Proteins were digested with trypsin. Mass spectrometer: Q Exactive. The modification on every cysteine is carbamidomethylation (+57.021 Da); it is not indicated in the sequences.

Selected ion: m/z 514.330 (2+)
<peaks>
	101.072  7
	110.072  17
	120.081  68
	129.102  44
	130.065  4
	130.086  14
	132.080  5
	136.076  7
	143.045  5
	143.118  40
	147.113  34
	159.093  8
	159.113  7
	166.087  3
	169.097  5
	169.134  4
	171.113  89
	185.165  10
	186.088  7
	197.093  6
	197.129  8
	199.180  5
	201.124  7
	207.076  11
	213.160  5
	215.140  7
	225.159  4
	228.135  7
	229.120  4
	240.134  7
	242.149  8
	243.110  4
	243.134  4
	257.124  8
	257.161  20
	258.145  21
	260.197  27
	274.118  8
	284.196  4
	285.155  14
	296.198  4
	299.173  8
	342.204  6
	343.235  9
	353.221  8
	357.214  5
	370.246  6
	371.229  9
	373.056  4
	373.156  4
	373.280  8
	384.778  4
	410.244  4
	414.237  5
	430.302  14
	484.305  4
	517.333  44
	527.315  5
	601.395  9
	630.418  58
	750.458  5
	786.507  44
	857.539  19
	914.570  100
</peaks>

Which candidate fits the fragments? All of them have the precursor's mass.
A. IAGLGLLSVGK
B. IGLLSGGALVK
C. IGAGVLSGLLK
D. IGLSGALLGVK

Option C: IGAGVLSGLLK.

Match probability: 99%
What each peak is:
129.102  y1-H2O
130.086  y1-NH3
143.118  a2
147.113  y1
171.113  b2
185.165  VL-CO internal
186.088  GAG internal
201.124  LS internal
213.160  VL internal
228.135  AGV internal
240.134  LSG-H2O internal
242.149  b3
258.145  LSG internal
260.197  y2
284.196  GLL internal
285.155  GAGV internal
299.173  b4
357.214  GVLS internal
371.229  LSGL internal
373.280  y3
430.302  y4
517.333  y5
630.418  y6
750.458  b9-H2O
786.507  y8
857.539  y9
914.570  y10